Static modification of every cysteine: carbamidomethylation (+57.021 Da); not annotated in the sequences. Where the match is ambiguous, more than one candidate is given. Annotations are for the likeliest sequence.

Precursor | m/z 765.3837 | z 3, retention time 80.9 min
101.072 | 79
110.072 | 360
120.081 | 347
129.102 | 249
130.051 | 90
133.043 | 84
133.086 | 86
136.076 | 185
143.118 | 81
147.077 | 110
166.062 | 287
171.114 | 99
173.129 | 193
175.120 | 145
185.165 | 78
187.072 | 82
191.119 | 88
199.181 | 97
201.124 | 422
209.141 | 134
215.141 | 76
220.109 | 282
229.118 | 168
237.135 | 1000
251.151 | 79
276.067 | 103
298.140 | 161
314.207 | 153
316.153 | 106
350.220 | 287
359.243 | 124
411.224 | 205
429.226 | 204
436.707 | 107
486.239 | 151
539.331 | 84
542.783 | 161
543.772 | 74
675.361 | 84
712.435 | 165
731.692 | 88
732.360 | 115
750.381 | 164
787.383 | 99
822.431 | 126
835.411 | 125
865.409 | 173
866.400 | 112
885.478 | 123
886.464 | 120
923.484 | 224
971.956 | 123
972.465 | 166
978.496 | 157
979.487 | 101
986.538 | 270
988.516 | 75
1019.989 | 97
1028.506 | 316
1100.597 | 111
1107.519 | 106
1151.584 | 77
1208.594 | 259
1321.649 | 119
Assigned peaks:
- y1 +R, 175.120
- y3 +LA, 359.243
- y6 +FED, 750.381
- y7 +D, 865.409
- y8 +L, 978.496
- y10 +TE, 1208.594
- y14^2+, 835.411
- y17^2+ +GDT, 971.956
- y18^2+ +L, 1028.506
- y19^3+ +H, 731.692
- b2 +VH, 237.135
- b3 +L, 350.220
- b9^2+, 486.239
- b10^2+ +L, 542.783
- y6-18, 732.360
- y18-17^2+, 1019.989
- a2, 209.141
- internal-LG-28, 143.118
- internal-LG, 171.114
- internal-LD-28, 201.124
- internal-LT, 215.141
- internal-LD, 229.118
- internal-HL, 251.151
- Imm-H, 110.072
- Imm-F, 120.081
- y17^2+ 13C, 972.465
Ranking:
- VHLGDTPHNLTELDFEDLAR via the M+2 peak [confident]
PTMs: none
Calculated mass: 2291.1182 Da
Intensity explained: 52%
Bond coverage: 11 of 19
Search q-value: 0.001
Neutral mass: 2293.129 Da (M+2 peak)

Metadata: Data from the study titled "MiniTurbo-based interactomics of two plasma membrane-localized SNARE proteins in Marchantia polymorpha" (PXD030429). Taxon: Marchantia polymorpha. Digestion enzyme: trypsin. Recorded with HCD fragmentation (instrument: Q Exactive).